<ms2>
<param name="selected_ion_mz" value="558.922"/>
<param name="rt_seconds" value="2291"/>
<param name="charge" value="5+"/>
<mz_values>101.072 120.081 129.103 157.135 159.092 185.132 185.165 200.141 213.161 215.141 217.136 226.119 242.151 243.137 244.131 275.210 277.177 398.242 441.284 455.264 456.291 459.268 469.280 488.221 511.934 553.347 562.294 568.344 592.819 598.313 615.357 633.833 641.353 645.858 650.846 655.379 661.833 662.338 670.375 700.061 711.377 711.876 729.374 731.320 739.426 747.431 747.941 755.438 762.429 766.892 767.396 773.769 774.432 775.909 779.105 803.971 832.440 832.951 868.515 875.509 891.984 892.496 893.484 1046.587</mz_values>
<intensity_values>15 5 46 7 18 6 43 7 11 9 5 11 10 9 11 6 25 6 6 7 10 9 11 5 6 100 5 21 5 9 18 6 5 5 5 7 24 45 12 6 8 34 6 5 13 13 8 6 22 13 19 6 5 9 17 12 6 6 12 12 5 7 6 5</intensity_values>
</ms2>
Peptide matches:
- LVDKPFQDLQLALKEGQKWPALPR (confidence 90%)
Cleavages seen: 7 of 23
Protein: ATP-dependent helicase/nuclease subunit A (addA, A0A1M6H9V7)
Stretches of unproven order: L1-V2, D3-Q10, A12-L13, K14-K18, A21-R24
Interpreted peaks: {"101.072": "Imm-Q", "120.081": "Imm-F", "159.092": "Imm-W", "185.165": "a2+", "213.161": "b2+", "277.177": "y5++", "456.291": "y4+", "553.347": "y5+", "592.819": "b10++", "655.379": "y11++", "739.426": "y6+", "747.431": "y13++", "779.105": "b20+++", "803.971": "y14++"}
Looks chimeric with: LAGGVAVIQVGAATETEMKEKK, 4+, precursor 558.31. Ions: b3+ 242.151, y2+ 275.210, b5+ 398.242, b6+ 469.280, b7+ 568.344

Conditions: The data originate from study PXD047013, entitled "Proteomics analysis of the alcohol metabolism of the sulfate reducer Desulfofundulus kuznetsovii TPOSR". Sample origin: Desulfofundulus sp. TPOSR. Recorded for this sample: strain: TPOSR (DSM 110707); genome: GCF_011393055.1; material: cells; treatment: lactate (20 mM) as electron donor; time: mid-exponential phase. Digestion of the proteins employed trypsin. Spectra were acquired by HCD fragmentation; the instrument was Orbitrap Exploris 480.